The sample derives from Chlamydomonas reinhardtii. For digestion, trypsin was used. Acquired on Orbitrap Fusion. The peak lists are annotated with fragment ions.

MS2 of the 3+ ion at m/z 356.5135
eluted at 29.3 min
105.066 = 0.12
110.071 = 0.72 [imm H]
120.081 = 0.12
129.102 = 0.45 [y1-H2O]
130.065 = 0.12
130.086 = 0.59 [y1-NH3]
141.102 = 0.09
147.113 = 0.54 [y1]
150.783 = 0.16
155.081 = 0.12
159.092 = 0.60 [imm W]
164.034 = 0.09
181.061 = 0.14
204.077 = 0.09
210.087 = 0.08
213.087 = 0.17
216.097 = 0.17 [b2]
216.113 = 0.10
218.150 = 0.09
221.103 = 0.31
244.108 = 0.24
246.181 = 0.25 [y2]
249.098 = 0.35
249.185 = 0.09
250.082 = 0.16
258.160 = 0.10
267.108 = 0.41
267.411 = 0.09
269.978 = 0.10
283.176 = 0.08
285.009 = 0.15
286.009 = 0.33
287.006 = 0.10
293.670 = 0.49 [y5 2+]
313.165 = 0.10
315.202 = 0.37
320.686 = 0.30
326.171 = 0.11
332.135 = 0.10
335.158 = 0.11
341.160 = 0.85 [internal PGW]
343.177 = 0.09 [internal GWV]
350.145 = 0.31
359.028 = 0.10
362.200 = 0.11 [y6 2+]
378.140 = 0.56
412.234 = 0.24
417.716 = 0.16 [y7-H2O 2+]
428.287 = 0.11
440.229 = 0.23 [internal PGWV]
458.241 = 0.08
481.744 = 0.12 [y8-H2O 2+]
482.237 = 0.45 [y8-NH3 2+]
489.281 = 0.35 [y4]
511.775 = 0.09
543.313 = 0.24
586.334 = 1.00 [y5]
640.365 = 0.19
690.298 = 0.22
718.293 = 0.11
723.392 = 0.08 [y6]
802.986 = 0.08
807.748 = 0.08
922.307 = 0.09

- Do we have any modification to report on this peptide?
  None.

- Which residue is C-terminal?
  Lysine, i.e. K.

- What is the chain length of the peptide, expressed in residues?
  Residue count: 9.

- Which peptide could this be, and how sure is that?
  SQEHPGWVK
Reliability: high